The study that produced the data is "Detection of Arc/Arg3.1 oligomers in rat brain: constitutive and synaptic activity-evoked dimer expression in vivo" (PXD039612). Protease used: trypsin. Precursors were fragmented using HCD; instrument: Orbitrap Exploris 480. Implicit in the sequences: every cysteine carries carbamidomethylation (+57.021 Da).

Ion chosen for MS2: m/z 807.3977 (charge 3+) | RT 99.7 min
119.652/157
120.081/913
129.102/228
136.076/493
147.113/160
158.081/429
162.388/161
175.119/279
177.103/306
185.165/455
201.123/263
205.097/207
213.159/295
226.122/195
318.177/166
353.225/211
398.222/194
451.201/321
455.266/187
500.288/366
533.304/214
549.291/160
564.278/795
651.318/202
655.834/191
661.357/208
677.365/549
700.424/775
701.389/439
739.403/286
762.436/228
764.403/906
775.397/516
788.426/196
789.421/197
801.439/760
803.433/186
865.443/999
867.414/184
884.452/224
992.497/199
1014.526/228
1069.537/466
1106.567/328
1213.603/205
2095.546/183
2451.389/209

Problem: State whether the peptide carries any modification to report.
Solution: Yes. Modification(s): oxidation on M21.

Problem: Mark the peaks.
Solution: y7 = 865.443, Imm-F = 120.081, y6 = 764.403, y4 = 564.278, y5 = 677.365, y9 = 1069.537, int(LV-CO) = 185.165, b6 = 701.389, y3 = 451.201, a2 = 177.103, int(LV) = 213.159, y1 = 175.119, int(SL) = 201.123, b2 = 205.097, y11 = 1213.603, b9 = 992.497, b3 = 318.177

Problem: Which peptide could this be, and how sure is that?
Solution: {"GFLVFHSFGGGTGSGFTSLLM[Oxidation]ER": "99%"}

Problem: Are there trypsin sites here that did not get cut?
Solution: No site was missed.

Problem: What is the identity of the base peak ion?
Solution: Ion y7 is the peak at m/z 865.443: the last 7 residues (TSLLMER), charge 1+.

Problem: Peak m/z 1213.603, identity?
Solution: m/z 1213.603 is y11: the last 11 residues (GSGFTSLLMER), charge 1+.

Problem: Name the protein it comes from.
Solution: Tubulin alpha-1A chain (Tuba1a, P68370), residues 134 to 156 (shared; other genes: 5).